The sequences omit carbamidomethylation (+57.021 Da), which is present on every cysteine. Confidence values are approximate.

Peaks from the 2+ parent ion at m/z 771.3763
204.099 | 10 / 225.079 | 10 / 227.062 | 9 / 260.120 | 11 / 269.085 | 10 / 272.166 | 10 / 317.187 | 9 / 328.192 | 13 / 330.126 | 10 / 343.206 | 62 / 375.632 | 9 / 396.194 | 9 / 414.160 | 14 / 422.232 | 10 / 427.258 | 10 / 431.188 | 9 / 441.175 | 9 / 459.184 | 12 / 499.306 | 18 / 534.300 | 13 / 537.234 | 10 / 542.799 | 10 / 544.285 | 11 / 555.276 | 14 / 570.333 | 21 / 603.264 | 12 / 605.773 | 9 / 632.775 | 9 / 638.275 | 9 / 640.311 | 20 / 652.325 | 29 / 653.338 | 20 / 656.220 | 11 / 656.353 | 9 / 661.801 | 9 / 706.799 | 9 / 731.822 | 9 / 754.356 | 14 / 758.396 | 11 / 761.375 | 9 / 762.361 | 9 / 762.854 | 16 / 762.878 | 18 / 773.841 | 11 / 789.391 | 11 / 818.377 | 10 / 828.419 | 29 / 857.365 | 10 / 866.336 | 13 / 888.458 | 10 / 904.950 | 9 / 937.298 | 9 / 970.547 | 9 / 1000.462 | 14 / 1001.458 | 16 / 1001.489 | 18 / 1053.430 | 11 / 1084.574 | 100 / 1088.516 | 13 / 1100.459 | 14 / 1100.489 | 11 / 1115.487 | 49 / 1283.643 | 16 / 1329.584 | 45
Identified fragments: y3 +PAR (343.206), y5 +GV (499.306), y6 +A (570.333), y8 +EE (828.419), y10 +GD (1000.462), y11 +D (1115.487), y13 +DV (1329.584), b3 +LVD (328.192), b4 +V (427.258), b11 (1100.459), p-H2O²⁺ (762.361), p-NH3²⁺ (762.854), int DVD (330.126), y10 isotope (1001.458)
Leading candidate: LVDVDGDEEAGVPAR [very high]
Mass error: +0.7 ppm
Share of listed intensity explained: 33%
Cleavages seen: 9 of 14
Source protein: Isoform 3 of RasGAP-activating-like protein 1 (RASAL1, O95294-3)
Species: Homo sapiens
Order taken from the database: L1-V2, G6-D7, P13-R15

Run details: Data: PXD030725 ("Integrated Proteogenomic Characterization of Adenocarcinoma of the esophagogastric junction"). Material from Homo sapiens was analysed. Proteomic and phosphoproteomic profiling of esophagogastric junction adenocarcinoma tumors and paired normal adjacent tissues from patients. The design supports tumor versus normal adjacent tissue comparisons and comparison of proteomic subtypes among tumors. The sample: material: esophagogastric junction tissue. The protein sample was treated with trypsin for digestion. For these measurements the instrument was autoflex.